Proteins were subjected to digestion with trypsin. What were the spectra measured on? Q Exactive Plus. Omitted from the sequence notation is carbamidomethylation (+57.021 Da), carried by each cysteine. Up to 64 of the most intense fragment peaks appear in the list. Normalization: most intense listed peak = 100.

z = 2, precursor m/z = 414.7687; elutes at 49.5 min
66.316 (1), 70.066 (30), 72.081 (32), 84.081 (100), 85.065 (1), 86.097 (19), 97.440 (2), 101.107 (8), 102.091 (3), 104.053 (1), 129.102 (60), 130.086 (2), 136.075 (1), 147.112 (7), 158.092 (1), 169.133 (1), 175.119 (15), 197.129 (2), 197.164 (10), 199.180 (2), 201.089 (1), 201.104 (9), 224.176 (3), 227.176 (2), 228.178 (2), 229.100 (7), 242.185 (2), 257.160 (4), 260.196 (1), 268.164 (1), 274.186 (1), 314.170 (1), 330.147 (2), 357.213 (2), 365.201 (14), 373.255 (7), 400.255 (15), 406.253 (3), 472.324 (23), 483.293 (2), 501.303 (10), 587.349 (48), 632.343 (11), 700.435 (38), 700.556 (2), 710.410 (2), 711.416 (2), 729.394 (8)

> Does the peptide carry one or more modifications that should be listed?
No modification to report.

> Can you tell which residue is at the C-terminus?
Arginine (R).

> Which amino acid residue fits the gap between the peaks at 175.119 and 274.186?
With a residue mass of 99.068, valine (V) matches the gap of 99.067.

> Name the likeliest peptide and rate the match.
KLDVVVR - firm, 99%

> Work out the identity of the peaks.
y1+	175.119
y2+	274.186
y3+	373.255
y4+	472.324
y5+	587.349
y6+	700.435
b2+	242.185
b3+	357.213
y1-NH3+	158.092
y2-NH3+	257.160
b2-H2O+	224.176
a1+	101.107
parent-NH3++	406.253
int DVV	314.170
V immonium	72.081
K-NH3 immonium	84.081
L/I immonium	86.097

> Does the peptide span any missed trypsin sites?
missed=1; after K1.

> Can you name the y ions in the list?
y1, y2, y3, y4, y5 and y6.

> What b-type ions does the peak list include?
b2 and b3.

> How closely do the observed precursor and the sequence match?
The calculated m/z comes out at 414.7687, for an error of 0.0 ppm.